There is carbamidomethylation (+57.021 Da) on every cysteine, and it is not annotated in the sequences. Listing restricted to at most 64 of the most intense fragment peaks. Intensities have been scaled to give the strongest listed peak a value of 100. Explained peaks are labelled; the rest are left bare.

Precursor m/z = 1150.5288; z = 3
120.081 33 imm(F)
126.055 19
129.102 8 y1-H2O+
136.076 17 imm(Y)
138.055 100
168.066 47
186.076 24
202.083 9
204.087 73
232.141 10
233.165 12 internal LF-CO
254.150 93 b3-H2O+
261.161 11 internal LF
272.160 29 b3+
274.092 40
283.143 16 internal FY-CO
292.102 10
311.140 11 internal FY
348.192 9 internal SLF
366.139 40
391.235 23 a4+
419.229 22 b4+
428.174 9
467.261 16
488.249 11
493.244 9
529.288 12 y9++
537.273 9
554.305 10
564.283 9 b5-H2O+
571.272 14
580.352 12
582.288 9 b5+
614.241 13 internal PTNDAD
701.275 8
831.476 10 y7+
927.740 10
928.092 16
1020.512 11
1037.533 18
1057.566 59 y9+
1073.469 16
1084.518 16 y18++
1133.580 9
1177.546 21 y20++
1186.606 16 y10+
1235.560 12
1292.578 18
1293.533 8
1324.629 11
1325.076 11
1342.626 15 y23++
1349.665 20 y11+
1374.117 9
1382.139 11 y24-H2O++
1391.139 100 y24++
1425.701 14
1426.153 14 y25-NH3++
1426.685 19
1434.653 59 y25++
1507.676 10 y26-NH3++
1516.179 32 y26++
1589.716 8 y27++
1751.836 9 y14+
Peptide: ASLFYSPTNDADTSVECEIYEPEAAEREKK
Chance of being right: 0.90
Could also be: none
Modifications: only the fixed ones
Chemical formula: C148H225N37O56S
Theoretical neutral mass: 3448.5617 Da
Precursor mass error: +0.8 ppm
Observed mass: 3448.565 Da

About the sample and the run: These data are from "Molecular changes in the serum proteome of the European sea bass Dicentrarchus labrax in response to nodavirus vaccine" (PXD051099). Taxon: Dicentrarchus labrax. Sample conditions: material: blood serum. Proteins were subjected to digestion with trypsin. Tandem mass spectra were obtained on Orbitrap Exploris 480.